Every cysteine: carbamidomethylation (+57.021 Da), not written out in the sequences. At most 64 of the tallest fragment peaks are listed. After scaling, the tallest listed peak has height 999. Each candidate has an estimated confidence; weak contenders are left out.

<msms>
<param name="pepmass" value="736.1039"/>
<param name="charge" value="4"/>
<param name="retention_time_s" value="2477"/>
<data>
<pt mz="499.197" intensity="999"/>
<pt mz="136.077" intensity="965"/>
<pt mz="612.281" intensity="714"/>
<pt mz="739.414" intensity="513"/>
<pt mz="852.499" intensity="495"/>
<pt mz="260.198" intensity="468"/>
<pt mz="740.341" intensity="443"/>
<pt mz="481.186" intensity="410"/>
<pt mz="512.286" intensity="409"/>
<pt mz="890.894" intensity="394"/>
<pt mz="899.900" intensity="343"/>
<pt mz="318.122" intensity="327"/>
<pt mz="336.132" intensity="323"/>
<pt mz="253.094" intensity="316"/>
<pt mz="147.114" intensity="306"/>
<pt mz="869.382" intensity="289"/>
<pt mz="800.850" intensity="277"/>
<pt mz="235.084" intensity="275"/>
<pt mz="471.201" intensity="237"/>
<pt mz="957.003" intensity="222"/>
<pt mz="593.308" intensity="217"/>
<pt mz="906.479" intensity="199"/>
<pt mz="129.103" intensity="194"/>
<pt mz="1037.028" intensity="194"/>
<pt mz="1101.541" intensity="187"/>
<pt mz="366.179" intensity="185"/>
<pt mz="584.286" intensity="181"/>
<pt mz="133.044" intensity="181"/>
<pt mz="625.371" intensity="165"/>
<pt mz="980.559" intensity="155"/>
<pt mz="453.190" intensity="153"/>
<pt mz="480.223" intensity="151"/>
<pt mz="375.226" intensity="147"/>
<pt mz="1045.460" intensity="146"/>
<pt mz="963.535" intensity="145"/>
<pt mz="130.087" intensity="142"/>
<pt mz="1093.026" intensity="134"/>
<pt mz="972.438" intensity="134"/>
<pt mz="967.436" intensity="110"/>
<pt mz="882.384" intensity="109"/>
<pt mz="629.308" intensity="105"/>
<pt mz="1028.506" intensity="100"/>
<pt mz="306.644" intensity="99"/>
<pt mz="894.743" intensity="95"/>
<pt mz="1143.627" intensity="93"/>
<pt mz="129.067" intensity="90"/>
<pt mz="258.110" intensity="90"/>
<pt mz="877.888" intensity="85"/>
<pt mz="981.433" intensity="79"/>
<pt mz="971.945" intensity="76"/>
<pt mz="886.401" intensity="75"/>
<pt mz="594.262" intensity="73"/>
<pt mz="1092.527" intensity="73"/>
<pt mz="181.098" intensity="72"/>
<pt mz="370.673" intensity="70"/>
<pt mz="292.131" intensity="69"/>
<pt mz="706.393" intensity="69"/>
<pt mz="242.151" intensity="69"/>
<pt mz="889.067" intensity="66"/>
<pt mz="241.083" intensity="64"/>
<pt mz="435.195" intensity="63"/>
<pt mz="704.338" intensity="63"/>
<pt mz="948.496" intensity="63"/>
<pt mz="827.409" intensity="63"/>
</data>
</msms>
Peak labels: y1-H2O (129.103) | y1-NH3 (130.087) | immonium C(cam) (133.044) | immonium Y (136.077) | y1 (147.114) | b2 (235.084) | int. LQ (242.151) | int. HD (253.094) | int. QE (258.110) | y2 (260.198) | int. YQ (292.131) | b5 2+ (306.644) | b3-H2O (318.122) | b3 (336.132) | int. IHD (366.179) | b6 2+ (370.673) | y3 (375.226) | b7 2+ (435.195) | a4 (471.201) | int. NIHD (480.223) | b4-H2O (481.186) | b4 (499.197) | y4 (512.286) | a5 (584.286) | b5 (612.281) | y5 (625.371) | y6 (739.414) | b6 (740.341) | b13 2+ (800.850) | y7 (852.499) | b7 (869.382) | b15-H2O 2+ (890.894) | b22 3+ (894.743) | b15 2+ (899.900) | y15 2+ (906.479) | y16-NH3 2+ (948.496) | y16 2+ (957.003) | y8-NH3 (963.535) | y8 (980.559) | b16 2+ (981.433) | y17-NH3 2+ (1028.506) | y17 2+ (1037.028) | b17 2+ (1045.460) | y18-H2O 2+ (1092.527) | y18-NH3 2+ (1093.026) | y18 2+ (1101.541) | y9 (1143.627)
Putative peptide: HN[-17.0265]TYLQECTGQREPTYQLNIHDIK (prob. 0.70); else other (prob. 0.30)
Neutral mass: 2940.386 Da

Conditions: Digestion enzyme: trypsin. Fragment spectra were generated by HCD and measured on Orbitrap Exploris 480.